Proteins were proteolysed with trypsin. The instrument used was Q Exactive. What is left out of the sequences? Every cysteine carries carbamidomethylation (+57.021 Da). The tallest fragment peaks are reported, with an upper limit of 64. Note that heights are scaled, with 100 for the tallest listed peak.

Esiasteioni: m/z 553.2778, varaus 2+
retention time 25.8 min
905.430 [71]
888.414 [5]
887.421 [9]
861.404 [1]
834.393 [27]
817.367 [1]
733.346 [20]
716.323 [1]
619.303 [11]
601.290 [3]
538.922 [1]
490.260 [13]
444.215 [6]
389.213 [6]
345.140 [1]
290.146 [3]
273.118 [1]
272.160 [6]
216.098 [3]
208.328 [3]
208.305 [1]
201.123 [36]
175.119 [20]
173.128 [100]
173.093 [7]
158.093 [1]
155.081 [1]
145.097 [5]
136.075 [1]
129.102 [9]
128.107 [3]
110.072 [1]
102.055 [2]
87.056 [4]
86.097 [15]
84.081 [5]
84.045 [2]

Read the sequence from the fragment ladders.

Precursor at m/z 553.2778 and 2+, hence neutral mass 1104.541 Da.

y ions, from the C-terminus, starting at water plus a proton (19.018):
y1 175.119: +156.101 = R
y2 290.146: +115.027 = D
y3 389.213: +99.067 = V
y4 490.260: +101.047 = T
y5 619.303: +129.043 = E
y6 733.346: +114.043 = N
y7 834.393: +101.047 = T
y8 905.430: +71.037 = A
Spacing between the final y ion and MH+: 200.12 = a gap that may be L/I + S, or T + V (this step gives no order)

Starting from a proton (1.007), the b series reads from the N-terminus:
b2 201.123: +200.116 = a gap that may be L/I + S, or T + V (this step gives no order)
b3 272.160: +71.037 = A

Combined: [200.116]ATNETVDR. These steps give only the mass of each gap.

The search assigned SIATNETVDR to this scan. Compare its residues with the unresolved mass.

The gap of 200.116 is SI, calculated 200.116.
Total: 1104.541 Da calculated, 1104.541 Da from the precursor.

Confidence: near certain
Matched peaks:
Imm-E-H2O: 84.045
Imm-L/I: 86.097
Imm-N: 87.056
Imm-E: 102.055
internal AT-CO: 145.097
internal AT-H2O: 155.081
y1-NH3: 158.093
internal AT: 173.093
a2: 173.128
y1: 175.119
b2: 201.123
internal TN: 216.098
b3: 272.160
y2-NH3: 273.118
y2: 290.146
internal TNE: 345.140
y3: 389.213
y8-H2O^2: 444.215
y4: 490.260
y5-H2O: 601.290
y5: 619.303
y6-NH3: 716.323
y6: 733.346
y7-NH3: 817.367
y7: 834.393
y8-H2O: 887.421
y8: 905.430